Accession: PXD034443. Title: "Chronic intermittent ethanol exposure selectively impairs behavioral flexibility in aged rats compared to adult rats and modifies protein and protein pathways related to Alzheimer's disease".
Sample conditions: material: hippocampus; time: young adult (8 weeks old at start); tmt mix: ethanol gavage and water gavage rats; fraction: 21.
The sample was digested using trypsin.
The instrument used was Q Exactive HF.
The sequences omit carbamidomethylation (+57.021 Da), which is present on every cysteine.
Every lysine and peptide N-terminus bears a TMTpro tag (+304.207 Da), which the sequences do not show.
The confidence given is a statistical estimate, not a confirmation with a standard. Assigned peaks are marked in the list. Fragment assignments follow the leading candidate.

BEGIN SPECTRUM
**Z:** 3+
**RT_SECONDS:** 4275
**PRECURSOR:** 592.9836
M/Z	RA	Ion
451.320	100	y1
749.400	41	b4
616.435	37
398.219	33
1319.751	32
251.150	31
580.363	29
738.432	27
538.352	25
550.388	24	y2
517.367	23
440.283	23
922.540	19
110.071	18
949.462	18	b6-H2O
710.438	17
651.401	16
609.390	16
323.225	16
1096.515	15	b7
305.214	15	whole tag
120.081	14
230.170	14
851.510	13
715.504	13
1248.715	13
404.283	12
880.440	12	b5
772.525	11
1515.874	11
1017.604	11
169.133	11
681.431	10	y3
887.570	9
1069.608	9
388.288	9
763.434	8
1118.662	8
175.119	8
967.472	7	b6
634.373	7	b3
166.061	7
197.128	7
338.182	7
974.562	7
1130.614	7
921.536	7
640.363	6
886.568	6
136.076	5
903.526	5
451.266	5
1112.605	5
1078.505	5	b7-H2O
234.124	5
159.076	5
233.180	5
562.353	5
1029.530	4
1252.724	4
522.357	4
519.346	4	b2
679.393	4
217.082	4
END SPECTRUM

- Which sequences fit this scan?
  TLDDMSEMVK
How sure: 99%